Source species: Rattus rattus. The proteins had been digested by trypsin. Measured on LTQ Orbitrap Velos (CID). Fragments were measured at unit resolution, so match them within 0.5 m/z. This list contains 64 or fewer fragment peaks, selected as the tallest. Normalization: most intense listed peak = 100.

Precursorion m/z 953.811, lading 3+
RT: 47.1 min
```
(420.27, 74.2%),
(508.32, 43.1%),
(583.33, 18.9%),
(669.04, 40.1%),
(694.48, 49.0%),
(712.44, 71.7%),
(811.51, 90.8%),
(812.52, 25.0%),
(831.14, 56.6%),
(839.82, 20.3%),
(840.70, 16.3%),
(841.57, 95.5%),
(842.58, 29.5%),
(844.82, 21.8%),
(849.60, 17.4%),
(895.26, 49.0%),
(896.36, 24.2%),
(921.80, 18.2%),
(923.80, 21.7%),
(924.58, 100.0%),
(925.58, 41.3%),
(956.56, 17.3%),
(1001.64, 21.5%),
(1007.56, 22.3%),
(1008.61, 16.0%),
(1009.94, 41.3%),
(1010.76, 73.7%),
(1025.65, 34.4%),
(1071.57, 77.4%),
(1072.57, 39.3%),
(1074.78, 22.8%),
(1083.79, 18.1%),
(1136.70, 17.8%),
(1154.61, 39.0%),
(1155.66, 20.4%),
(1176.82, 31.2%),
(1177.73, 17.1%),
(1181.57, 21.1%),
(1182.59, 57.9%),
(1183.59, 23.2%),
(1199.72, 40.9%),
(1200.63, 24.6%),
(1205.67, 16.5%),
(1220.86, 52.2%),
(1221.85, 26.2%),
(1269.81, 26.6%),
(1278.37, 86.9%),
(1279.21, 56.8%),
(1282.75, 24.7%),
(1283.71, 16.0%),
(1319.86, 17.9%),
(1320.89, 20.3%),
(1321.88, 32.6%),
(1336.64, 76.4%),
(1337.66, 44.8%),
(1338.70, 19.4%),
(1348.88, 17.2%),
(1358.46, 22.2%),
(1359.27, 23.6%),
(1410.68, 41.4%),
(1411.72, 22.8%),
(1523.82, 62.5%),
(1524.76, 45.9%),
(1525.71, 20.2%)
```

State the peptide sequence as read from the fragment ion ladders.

Precursor: m/z 953.811; charge: 3+; neutral mass: 2858.411 Da.

y series read C-terminus first; origin at water plus a proton (19.018):
y2 508.32: +489.30 = maybe G + K(+304.21); order not shown
y ion 694.48: +186.16 = maybe W, or A + D, or E + G, or S + V; order not shown
y ion 841.57: +147.09 = F
y ion 956.56: +114.99 = D
y ion 1071.57: +115.01 = D
y ion 1199.72: +128.15 = Q
y ion 1336.64: +136.92 = H
The gap from the last y ion to the whole peptide (MH+) is 1522.78, which corresponds to a gap of unknown composition

In the b series, reading runs from the N-terminus and begins at a proton (1.007):
b1 420.27: +419.26 = D with the terminal +304.21
b2 583.33: +163.06 = Y
b3 712.44: +129.11 = E
b4 811.51: +99.07 = V
b5 924.58: +113.07 = L/I
b6 1025.65: +101.07 = T
b7 1154.61: +128.96 = E
b8 1282.75: +128.14 = Q
b9 1410.68: +127.93 = Q
b10 1523.82: +113.14 = L/I

From these steps alone: [+304.2054]-DYEVLTEQQLHQDDF(186.16 Da)(489.30 Da). L is written for L/I.

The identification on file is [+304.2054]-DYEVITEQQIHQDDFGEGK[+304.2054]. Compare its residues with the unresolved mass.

186.16: GE, 186.064 by calculation
489.30: GK[+304.2054], 489.322 by calculation
Peptide mass: 2858.418 Da (calculated).

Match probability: 0.99
Peak assignments: 420.27 [b(1)], 508.32 [y(2)], 583.33 [b(2)], 669.04 [y(9)++], 694.48 [y(4)], 712.44 [b(3)], 811.51 [b(4)], 812.52 [b(4) iso1], 831.14 [b(11)++], 841.57 [y(5)], 842.58 [y(5) iso1], 895.26 [b(12)++], 924.58 [b(5)], 925.58 [b(5) iso1], 956.56 [y(6)], 1007.56 [b(6)-H2O], 1008.61 [b(6)-H2O iso1], 1009.94 [b(14)++], 1025.65 [b(6)], 1071.57 [y(7)], 1072.57 [y(7) iso1], 1074.78 [y(16)++ or b(15)-H2O++], 1083.79 [b(15)++], 1136.70 [b(7)-H2O], 1154.61 [b(7)], 1155.66 [b(7) iso1], 1176.82 [b(17)++], 1181.57 [y(8)-H2O], 1199.72 [y(8)], 1200.63 [y(8) iso1], 1220.86 [y(18)++], 1282.75 [b(8)], 1283.71 [b(8) iso1], 1336.64 [y(9)], 1337.66 [y(9) iso1], 1410.68 [b(9)], 1411.72 [b(9) iso1], 1523.82 [b(10)], 1524.76 [b(10) iso1]